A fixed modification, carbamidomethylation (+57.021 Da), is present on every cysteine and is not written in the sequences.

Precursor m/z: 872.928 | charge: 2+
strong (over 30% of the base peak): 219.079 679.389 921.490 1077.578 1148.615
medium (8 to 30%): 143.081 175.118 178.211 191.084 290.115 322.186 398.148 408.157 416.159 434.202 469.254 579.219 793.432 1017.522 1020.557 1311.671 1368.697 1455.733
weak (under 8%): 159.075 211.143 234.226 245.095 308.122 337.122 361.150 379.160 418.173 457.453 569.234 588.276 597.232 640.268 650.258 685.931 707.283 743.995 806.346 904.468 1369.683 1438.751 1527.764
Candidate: SMASGYAGVQNPLFFR - high
Modifications: none | Formula: C79H117N21O22S | Intensity explained: 79% | Backbone bonds with an ion: 13 of 15 | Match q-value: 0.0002 | Observed mass: 1743.841 Da | Order taken from the database: S1-M2, P12-L13
What each peak is: y1 = 175.118, y2 = 322.186, y3 = 469.254, y5 = 679.389, y6 = 793.432, y7 = 921.490, y8 = 1020.557, y9 = 1077.578, y10 = 1148.615, y11 = 1311.671, y12 = 1368.697, y13 = 1455.733, b2 = 219.079, b3 = 290.115, b6 = 597.232, y7-NH3 = 904.468, b5-H2O = 416.159, b6-H2O = 579.219, b7-H2O = 650.258, b8-H2O = 707.283, b9-H2O = 806.346, a2 = 191.084, a6 = 569.234, int(AS) = 159.075, int(PL) = 211.143, int(SGY) = 308.122, int(ASGY) = 379.160

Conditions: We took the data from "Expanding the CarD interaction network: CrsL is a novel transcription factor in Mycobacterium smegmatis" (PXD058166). Sample source (organism): Mycolicibacterium smegmatis. Conditions of this sample: material: cells; genotype: CarD-FLAG; treatment: anhydrotetracycline induction; dose: 1 ng/mL anhydrotetracycline; time: stationary phase (24 h); medium: Middlebrook 7H9 with 0.2% glycerol and 0.05% Tween 80; extract: anti-FLAG immunoprecipitation eluate. The protease used was trypsin. Acquisition details: instrument Orbitrap Fusion Lumos, fragmentation HCD.